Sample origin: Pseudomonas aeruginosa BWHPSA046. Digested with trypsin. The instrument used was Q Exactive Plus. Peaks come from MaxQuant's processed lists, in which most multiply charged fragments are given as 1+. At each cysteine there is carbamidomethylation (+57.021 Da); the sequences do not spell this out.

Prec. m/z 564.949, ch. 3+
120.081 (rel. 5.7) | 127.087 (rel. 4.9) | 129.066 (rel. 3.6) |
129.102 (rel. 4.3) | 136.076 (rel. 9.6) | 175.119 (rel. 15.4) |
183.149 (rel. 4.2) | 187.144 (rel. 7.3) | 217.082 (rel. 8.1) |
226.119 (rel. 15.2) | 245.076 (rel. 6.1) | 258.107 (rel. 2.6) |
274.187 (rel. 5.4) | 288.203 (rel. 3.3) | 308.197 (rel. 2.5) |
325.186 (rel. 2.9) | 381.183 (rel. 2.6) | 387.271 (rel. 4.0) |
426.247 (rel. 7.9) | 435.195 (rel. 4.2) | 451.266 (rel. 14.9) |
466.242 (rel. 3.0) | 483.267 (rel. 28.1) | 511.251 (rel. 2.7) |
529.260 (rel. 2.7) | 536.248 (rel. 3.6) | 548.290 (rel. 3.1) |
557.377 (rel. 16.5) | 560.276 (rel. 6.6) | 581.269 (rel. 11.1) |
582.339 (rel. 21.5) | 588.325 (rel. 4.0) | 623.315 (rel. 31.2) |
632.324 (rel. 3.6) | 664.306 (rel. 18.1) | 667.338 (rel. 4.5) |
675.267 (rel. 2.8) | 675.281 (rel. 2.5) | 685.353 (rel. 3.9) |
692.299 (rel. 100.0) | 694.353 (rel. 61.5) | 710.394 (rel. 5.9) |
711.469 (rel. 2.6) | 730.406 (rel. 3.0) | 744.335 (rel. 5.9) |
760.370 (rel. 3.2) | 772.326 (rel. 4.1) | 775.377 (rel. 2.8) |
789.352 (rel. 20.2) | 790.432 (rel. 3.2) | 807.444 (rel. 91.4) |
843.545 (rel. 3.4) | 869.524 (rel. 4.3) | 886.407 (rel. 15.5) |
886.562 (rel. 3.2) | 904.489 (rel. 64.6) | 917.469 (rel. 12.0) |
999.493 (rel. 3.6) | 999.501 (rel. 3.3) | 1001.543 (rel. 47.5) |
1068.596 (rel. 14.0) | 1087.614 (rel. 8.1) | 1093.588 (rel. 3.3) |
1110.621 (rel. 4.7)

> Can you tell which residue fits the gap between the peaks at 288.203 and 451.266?
A gap of 163.063 fits tyrosine (Y), residue mass 163.063.

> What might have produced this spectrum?
YRDEQPPLAGDYIR
Estimated confidence: confident

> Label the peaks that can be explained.
mz,ion
129.07,int. AG
136.08,imm. Y
175.12,y1
217.08,int. DE-CO
226.12,int. QP
245.08,int. DE
258.11,int. EQ
288.20,y2
308.20,int. PPL
435.20,b3
451.27,y3
623.32,y5
664.31,a5
692.30,b5
694.35,y6
772.33,b6-NH3
789.35,b6
807.44,y7
886.41,b7
904.49,y8
999.49,b8
1001.54,y9

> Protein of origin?
Diaminopimelate decarboxylase (lysA, P19572), residues 244 to 257.

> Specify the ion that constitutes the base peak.
The peak at m/z 692.299 is assigned to b5, which represents the first 5 residues (YRDEQ), charge 1+.

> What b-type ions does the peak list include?
b3, b5, b6, b7 and b8.

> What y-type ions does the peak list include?
y1, y2, y3, y5, y6, y7, y8 and y9.